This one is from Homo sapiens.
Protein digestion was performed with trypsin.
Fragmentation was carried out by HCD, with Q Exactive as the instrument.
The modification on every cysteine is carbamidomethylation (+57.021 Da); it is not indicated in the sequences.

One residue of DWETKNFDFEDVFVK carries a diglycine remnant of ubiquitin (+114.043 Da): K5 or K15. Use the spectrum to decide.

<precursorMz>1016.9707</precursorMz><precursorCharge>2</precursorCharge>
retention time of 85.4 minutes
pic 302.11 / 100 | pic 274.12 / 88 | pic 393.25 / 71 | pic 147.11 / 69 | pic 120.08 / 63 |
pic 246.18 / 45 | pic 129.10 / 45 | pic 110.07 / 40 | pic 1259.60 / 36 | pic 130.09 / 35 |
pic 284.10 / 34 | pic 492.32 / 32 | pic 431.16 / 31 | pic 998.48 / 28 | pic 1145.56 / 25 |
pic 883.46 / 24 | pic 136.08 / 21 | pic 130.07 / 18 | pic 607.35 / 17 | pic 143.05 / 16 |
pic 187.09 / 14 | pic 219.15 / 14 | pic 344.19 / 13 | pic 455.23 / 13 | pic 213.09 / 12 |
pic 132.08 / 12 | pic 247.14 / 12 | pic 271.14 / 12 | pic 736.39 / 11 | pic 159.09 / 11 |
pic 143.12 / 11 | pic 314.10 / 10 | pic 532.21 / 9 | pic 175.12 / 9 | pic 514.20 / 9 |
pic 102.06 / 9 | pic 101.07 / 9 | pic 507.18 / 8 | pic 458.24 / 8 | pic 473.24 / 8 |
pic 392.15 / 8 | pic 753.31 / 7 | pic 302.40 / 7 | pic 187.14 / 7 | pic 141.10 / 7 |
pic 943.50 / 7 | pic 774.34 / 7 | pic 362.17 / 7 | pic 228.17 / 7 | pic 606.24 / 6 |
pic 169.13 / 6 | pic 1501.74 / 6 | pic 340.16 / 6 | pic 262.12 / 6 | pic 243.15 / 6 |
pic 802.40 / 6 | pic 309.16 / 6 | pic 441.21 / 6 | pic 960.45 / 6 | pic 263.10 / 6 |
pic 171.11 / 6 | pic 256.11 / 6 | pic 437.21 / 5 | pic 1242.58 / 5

K5 bears the modification, and the peptide is DWETK[+114.0429]NFDFEDVFVK. The observation of y1 at 147.11, y2 at 246.18 and y3 at 393.25 is consistent with K5 and inconsistent with K15.

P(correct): 0.99
Peak annotations: y1 (147.11); y2 (246.18); y3 (393.25); y4 (492.32); y5 (607.35); y6 (736.39); y7 (883.46); y8 (998.48); y9 (1145.56); y10 (1259.60); y11 (1501.74); b2 (302.11); b3 (431.16); b4 (532.21); b5 (774.34); y1-H2O (129.10); y1-NH3 (130.09); y2-H2O (228.17); y10-NH3 (1242.58); b2-H2O (284.10); b4-H2O (514.20); a2 (274.12); int(VF-CO) (219.15); int(VF) (247.14); int(NF) (262.12); int(FD) (263.10); int(TK[+114.0429]) (344.19); int(DVF) (362.17); int(DFE) (392.15); int(ETK[+114.0429]-H2O) (455.23); int(TK[+114.0429]N) (458.24); int(ETK[+114.0429]) (473.24); int(DFED) (507.18); immonium E (102.06); immonium F (120.08); immonium W (159.09)